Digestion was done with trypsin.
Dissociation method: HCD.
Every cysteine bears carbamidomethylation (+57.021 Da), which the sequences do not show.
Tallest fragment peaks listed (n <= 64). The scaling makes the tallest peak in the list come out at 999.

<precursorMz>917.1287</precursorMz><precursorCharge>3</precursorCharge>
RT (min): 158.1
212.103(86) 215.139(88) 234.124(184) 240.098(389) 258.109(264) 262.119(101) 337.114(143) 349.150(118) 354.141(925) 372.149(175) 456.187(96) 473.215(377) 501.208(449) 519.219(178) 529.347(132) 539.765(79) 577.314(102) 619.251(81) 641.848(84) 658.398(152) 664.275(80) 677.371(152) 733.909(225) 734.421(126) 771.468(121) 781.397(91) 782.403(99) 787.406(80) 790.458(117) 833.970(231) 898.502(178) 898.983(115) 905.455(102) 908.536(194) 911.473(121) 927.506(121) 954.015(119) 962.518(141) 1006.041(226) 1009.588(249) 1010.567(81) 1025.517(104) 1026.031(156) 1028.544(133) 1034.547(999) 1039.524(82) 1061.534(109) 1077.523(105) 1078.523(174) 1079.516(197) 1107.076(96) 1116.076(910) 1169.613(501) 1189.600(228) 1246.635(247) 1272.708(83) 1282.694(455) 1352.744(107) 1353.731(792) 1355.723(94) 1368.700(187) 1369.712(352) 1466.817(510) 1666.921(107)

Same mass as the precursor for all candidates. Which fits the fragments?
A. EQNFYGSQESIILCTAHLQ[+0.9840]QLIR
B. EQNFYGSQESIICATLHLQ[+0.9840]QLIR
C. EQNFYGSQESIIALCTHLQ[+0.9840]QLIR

EQNFYGSQESIIALCTHLQ[+0.9840]QLIR, candidate C. The matched b and y ions number 21 for A, 21 for B and 25 for C.

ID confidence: 0.95
Matched peaks:
1034.547 y18²⁺
354.141 b3-H2O
1116.076 y19²⁺
1353.731 y11
1466.817 y12
1169.613 y9
1282.694 y10
501.208 b4-H2O
240.098 b2-H2O
258.109 b2
1009.588 y8
1246.635 y21²⁺
833.970 y14²⁺
1189.600 y20²⁺
1006.041 y17²⁺
733.909 y12²⁺
908.536 y7
234.124 int(NF-CO)
898.502 y15²⁺
519.219 b4
372.149 b3
1026.031 y18-NH3²⁺
658.398 y5
677.371 y11²⁺
962.518 y16²⁺
529.347 y4
771.468 y6
954.015 y16-NH3²⁺
790.458 y13²⁺
1666.921 y14
262.119 int(NF)
1107.076 y19-H2O²⁺
641.848 y10²⁺
664.275 b5-H2O